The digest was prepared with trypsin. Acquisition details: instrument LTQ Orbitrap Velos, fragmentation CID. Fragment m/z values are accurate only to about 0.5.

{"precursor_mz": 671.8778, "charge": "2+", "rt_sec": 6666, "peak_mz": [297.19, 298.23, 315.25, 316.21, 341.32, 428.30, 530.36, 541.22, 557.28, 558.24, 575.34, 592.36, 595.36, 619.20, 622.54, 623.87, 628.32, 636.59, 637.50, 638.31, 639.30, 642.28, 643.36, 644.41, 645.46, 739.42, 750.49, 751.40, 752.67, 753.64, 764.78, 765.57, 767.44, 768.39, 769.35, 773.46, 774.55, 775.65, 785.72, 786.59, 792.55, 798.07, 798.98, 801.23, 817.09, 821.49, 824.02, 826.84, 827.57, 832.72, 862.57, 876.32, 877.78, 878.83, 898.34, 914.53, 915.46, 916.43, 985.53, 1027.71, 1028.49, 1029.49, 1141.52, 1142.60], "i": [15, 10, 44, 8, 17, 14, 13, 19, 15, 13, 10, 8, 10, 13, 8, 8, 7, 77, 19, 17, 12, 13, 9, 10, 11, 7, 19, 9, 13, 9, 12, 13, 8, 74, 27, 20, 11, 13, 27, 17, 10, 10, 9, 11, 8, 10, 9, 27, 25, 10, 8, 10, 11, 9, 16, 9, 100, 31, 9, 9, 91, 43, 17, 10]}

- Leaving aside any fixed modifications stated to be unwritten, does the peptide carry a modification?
  Yes, it bears a heavy SILAC label on K12.

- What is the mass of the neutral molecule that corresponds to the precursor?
  Using (m/z − 1.00728) × 2, the mass is 1341.741 Da.

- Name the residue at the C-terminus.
  Residue: lysine (K).

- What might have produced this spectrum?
    NSILFLNSLDAK(+8) - 0.99

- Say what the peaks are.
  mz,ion
915.46,y8
1028.49,y9
768.39,y7
315.25,b3
1029.49,y9 isotope
916.43,y8 isotope
769.35,y7 isotope
541.22,y5
1141.52,y10
341.32,y3
297.19,b3-H2O
557.28,b5-H2O
428.30,b4
1142.60,y10 isotope
575.34,b5
985.53,b9-NH3